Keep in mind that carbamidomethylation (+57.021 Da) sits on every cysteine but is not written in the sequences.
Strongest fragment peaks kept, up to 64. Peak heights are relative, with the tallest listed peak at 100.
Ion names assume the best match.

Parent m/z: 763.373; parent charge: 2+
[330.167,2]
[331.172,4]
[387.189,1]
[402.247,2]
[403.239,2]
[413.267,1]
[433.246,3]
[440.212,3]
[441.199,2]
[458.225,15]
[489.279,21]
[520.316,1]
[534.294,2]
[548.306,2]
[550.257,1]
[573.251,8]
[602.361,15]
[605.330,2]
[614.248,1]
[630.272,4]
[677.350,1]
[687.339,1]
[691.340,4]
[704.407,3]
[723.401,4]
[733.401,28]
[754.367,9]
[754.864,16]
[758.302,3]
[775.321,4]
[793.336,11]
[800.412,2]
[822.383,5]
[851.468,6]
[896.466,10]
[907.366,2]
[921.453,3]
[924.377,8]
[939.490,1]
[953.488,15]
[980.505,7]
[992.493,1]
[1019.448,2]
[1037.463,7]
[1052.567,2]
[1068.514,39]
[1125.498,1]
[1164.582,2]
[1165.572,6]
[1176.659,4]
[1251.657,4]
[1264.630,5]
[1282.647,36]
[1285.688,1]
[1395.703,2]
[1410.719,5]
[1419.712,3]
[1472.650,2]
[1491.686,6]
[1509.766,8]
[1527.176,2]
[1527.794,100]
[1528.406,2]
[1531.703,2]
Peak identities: 330.167 int K[hydroxyisobutyryl]D, 387.189 int K[hydroxyisobutyryl]DG, 402.247 y3, 440.212 b3-H2O, 441.199 b3-NH3, 458.225 b3, 489.279 y4, 573.251 b4, 602.361 y5, 630.272 b5, 733.401 y6, 754.367 prec-H2O++, 754.864 prec-NH3++, 775.321 b6-H2O, 793.336 b6, 896.466 y7, 924.377 b7, 953.488 y8, 1019.448 b8-H2O, 1037.463 b8, 1068.514 y9, 1264.630 y10-H2O, 1282.647 y10
Ranking:
- DQK[hydroxyisobutyryl]DGYMLSLNR - 90%
Elemental formula: C64H104N18O23S; Theoretical neutral mass: 1524.7242 Da; Share of listed intensity explained: 55%; Bond coverage: 8 of 11; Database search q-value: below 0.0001; Protein match: Fetuin-B (Fetub, Q9QXC1)

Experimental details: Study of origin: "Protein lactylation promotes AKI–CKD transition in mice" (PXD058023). The sample was sourced from Mus musculus. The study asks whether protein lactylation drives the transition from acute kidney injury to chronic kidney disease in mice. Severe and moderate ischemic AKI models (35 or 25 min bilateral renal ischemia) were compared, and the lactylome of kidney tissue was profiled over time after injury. Sample details: material: kidney. The protease used was trypsin. For these measurements the instrument was timsTOF Pro. The peak lists were processed by MaxQuant, which moves fragments of known charge to their 1+ m/z.